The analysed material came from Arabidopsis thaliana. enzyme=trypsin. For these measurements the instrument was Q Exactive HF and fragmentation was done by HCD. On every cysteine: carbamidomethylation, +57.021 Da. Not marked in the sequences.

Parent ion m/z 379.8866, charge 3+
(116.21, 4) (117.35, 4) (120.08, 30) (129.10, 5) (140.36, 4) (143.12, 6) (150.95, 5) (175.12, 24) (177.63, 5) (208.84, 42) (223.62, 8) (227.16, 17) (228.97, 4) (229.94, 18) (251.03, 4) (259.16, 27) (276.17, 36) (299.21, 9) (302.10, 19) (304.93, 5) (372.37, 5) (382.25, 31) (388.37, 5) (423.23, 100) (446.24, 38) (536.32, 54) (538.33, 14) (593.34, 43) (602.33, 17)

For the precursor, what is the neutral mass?
It is 1136.638 Da, since (m/z − 1.00728) × 3 gives that value.

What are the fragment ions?
y1 +R 175.12, y2 +T 276.17, y3 +F 423.23, y4 +L 536.32, y5 +G 593.34, b3 +KIG 299.21, b4 +M(ox) 446.24, b4^2 223.62, b6 +VG 602.33, b4-64 382.25, b6-64 538.33, imm F 120.08

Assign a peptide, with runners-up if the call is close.
KIGM(ox)VGLFTR, 99%

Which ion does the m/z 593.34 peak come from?
The m/z 593.34 peak is y5, meaning the last 5 residues (GLFTR), charge 1+.

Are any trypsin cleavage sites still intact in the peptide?
Uncut after K1; total 1.